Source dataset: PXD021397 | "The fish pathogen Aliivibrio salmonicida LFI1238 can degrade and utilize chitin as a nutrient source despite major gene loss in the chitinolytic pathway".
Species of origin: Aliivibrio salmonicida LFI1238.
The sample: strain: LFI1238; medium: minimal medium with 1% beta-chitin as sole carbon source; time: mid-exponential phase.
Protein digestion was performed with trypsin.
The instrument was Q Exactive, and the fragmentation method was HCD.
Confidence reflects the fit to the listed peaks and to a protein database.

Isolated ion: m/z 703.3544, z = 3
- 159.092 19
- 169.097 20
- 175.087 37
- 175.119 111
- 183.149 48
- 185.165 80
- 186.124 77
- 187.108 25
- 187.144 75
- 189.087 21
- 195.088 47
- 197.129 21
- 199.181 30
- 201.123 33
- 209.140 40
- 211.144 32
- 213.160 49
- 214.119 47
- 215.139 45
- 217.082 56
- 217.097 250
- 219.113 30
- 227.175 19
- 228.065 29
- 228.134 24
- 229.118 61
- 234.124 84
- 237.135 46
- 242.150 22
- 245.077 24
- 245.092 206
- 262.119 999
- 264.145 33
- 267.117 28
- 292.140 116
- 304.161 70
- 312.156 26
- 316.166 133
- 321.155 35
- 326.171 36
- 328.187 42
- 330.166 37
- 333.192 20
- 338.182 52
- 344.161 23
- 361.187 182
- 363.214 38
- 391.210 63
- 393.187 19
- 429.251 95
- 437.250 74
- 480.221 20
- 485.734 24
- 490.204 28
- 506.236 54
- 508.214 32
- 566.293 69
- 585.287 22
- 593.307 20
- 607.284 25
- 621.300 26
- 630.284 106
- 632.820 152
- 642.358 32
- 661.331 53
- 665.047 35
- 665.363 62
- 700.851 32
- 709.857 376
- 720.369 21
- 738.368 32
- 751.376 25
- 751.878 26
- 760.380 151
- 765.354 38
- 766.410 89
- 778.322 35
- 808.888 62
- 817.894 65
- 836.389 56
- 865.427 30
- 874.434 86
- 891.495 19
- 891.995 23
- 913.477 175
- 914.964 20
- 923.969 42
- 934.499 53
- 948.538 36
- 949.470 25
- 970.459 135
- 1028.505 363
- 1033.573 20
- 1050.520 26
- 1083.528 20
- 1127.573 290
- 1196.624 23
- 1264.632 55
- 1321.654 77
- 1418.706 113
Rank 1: FNVIDTPGHVDFTVEVYR
Confidence: 99%
Error: +1.9 ppm
Matched intensity: 71%
Backbone bonds with an ion: 16 of 17
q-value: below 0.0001
Species: Aliivibrio salmonicida
Neutral mass: 2107.041 Da
Identified fragments: 262.119 b2; 709.857 y12++; 1028.505 y8; 1127.573 y9; 245.092 b2-NH3; 361.187 b3; 913.477 y7; 632.820 y10++; 760.380 y13++; 292.140 internal PGH; 1418.706 y12; 175.119 y1; 766.410 y6; 874.434 y15++; 234.124 a2; 185.165 internal VI-CO; 186.124 internal NV-CO; 1321.654 y11; 437.250 y3; 566.293 y4; 817.894 y14++; 391.210 internal PGHV; 665.363 y5; 808.888 y14-H2O++; 229.118 internal ID; 217.082 internal DT; 1264.632 y10; 506.236 internal PGHVD; 661.331 y11++; 338.182 y2; 213.160 internal VI; 195.088 internal GH; 214.119 internal NV; 237.135 internal HV; 328.187 internal VID; 923.969 y16++; 209.140 internal HV-CO; 330.166 internal IDT; 321.155 y2-NH3; 201.123 internal TV; 700.851 y12-H2O++; 865.427 y15-H2O++; 751.878 y13-H2O++ isotope; 312.156 internal IDT-H2O; 751.376 y13-H2O++; 344.161 b3-NH3; 189.087 internal DT-CO; 333.192 a3; 914.964 y16-H2O++; 393.187 internal TPGH